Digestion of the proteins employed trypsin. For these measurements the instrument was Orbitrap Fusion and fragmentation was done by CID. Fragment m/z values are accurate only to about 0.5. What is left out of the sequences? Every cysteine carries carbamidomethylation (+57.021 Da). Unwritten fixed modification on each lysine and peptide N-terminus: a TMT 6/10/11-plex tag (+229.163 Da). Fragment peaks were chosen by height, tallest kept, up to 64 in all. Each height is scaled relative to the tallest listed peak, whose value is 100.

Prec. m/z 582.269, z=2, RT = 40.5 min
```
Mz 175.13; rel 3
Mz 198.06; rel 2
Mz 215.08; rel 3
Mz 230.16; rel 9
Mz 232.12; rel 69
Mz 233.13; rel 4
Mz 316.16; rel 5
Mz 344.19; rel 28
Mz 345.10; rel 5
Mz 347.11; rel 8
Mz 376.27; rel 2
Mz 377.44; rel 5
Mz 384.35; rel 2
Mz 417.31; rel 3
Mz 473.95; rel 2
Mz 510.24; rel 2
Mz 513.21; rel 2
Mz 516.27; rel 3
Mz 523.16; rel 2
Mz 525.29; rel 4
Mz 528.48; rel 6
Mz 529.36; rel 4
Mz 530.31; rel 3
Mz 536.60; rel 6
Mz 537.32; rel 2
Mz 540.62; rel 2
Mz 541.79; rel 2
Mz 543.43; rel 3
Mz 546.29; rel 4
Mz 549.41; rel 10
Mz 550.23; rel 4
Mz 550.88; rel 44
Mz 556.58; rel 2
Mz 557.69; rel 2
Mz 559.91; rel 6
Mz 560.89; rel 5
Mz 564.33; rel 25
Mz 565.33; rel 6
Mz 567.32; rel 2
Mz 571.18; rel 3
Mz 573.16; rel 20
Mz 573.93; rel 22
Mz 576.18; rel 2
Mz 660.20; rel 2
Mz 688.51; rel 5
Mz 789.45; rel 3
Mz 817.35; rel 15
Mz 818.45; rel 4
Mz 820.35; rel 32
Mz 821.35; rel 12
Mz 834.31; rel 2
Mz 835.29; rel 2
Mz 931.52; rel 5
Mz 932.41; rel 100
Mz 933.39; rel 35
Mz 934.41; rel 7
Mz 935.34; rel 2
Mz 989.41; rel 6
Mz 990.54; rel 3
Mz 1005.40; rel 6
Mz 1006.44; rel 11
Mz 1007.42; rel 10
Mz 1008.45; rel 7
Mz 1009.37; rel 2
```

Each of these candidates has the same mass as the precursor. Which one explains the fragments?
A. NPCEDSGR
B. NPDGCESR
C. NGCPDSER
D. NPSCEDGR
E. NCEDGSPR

Candidate D, NPSCEDGR.

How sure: high, 99%
Matched peaks: y1 = 175.13; y2-17 = 215.08; y2 = 232.12; a1 = 316.16; b1 = 344.19; y3 = 347.11; b3-18 = 510.24; prec-18^2 = 573.16; b5 = 817.35; b5 iso1 = 818.45; y7 = 820.35; y7 iso1 = 821.35; b6 = 932.41; b6 iso1 = 933.39; b7 = 989.41; b7 iso1 = 990.54